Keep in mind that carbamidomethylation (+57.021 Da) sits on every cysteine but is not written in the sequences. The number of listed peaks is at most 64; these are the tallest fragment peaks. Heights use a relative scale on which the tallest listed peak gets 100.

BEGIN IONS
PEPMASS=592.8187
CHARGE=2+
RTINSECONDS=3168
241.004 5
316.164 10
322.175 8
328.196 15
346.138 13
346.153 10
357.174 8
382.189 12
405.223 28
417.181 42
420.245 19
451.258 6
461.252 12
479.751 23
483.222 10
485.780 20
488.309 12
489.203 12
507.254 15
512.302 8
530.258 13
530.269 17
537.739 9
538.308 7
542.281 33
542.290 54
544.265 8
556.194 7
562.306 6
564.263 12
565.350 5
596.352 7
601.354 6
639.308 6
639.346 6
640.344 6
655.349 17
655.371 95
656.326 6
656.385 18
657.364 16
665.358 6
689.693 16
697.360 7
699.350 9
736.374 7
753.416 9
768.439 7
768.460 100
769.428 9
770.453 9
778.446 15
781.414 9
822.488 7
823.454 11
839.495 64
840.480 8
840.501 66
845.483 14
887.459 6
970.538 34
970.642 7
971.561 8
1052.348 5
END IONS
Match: DVMAILHMVR, probability 99%
Modified residues: none; Calculated monoisotopic mass: 1183.6206 Da; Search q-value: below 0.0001; Observed mass: 1183.623 Da; Residues whose order the peaks leave open: D1-V2, M8-R10
Annotated peaks: 346.14 (b3); 382.19 (int LHM); 405.22 (y3); 417.18 (b4); 420.25 (y7²⁺); 530.27 (b5); 542.29 (y4); 655.37 (y5); 768.46 (y6); 839.50 (y7); 840.50 (y7 M+1); 970.54 (y8)

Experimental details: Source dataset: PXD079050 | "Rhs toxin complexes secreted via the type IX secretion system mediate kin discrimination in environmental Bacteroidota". The sample under study is from Chryseobacterium nematophagum. Sample conditions: material: culture supernatant (secreted proteins); time: overnight culture; extract: TCA precipitation. The protease here was trypsin. Tandem mass spectra were obtained on timsTOF HT.